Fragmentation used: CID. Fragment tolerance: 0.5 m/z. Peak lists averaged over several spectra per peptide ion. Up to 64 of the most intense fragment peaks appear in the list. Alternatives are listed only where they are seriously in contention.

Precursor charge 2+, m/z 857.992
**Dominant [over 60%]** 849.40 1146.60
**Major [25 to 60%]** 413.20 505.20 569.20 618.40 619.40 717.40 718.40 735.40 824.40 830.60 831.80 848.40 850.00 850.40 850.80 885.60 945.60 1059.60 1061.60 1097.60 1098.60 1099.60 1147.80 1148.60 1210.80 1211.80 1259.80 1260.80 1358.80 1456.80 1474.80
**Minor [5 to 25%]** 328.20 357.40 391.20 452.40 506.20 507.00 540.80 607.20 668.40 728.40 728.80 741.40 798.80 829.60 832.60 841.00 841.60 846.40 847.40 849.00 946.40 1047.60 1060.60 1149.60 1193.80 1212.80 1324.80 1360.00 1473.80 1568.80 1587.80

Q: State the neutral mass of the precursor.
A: Evaluating 2 × (m/z − 1.00728) gives 1713.969 Da.

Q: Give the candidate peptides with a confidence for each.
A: KLDVLSNDLVINMIK 99%

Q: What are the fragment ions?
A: 391.20 [y3+], 505.20 [y4+], 618.40 [y5+], 717.40 [y6+], 728.40 [b13++ or y13-H2O++], 830.60 [y7+], 849.40 [precursor-H2O++], 885.60 [b8+], 945.60 [y8+], 946.40 [y8+ isotope], 1059.60 [y9+], 1060.60 [y9+ isotope], 1097.60 [b10+], 1146.60 [y10+], 1210.80 [b11+], 1259.80 [y11+], 1260.80 [y11+ isotope], 1324.80 [b12+], 1358.80 [y12+], 1360.00 [y12+ isotope], 1456.80 [y13-NH3+], 1473.80 [y13+], 1568.80 [b14+]

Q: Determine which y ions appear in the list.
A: y3, y4, y5, y6, y7, y8, y9, y10, y11, y12 and y13.

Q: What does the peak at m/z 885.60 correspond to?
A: m/z 885.60 is identified as b8+, representing the first 8 residues (KLDVLSND), charge 1+.

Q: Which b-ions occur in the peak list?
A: b8, b10, b11, b12 and b14.